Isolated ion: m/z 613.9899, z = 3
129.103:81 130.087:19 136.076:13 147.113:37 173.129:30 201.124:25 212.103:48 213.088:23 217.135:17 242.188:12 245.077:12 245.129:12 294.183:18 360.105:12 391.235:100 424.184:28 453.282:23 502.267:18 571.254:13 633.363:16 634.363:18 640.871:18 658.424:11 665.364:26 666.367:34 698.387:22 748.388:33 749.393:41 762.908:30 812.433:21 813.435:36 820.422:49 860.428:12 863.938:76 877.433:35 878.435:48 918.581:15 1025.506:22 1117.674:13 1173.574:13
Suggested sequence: LSDEDYAQFIRLLEK [confident]
Calculated monoisotopic mass: 1838.9414 Da | Bonds covered: 9 of 14 | Protein: Small ribosomal subunit protein uS9m (Mrps9, Q9D7N3) | Neutral mass: 1838.948 Da | Residues whose order the peaks leave open: A7-Q8, F9-I10, R11-E14
Peak labels:
129.103 y1-H2O
130.087 y1-NH3
136.076 immonium Y
147.113 y1
173.129 a2
201.124 b2
360.105 int(DED)
640.871 y10^2
658.424 y5
698.387 y11^2
762.908 y12^2
820.422 y13^2
863.938 y14^2
918.581 y7
1117.674 y9
Apparently also in the isolation window: KIPNPDFFEDLEPFK (3+), giving b2 242.188, y2 294.183, y3 391.235, b4 453.282, y5 633.363, b6 665.364, y6 748.388, b7 812.433, y7 877.433

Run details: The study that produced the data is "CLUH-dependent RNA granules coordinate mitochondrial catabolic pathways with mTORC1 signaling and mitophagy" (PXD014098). Sampled organism(s): Mus musculus. Conditions of this sample: material: primary hepatocytes; genotype: liver-specific Cluh knockout. Cleaved with trypsin. Which instrument and fragmentation? Q Exactive and HCD.